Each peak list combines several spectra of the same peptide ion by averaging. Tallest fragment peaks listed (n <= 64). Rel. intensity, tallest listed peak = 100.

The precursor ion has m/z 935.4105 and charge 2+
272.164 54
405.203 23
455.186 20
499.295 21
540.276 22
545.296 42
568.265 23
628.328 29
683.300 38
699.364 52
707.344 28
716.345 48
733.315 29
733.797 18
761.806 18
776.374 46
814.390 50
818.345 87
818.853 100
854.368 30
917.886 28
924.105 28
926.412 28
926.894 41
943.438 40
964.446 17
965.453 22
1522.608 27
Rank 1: YAIGYDDEEDAENIPR
Probability: 99%
Modifications: none; Share of listed intensity explained: 65%; Backbone bonds with an ion: 11 of 15; Residues whose order the peaks leave open: Y1-A2, D7-E8, N13-I14, P15-R16
Fragment annotation: 272.164: y2, 405.203: b4, 499.295: y4, 540.276: a5, 568.265: b5, 628.328: y5, 683.300: b6, 699.364: y6, 761.806: y13(2+), 814.390: y7, 818.345: y14(2+), 818.853: y14(2+) M+1, 926.412: parent-H2O(2+), 926.894: parent-NH3(2+), 943.438: y8, 1522.608: y13

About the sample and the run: Species sampled: Zea mays. For these spectra the fragmentation method was CID.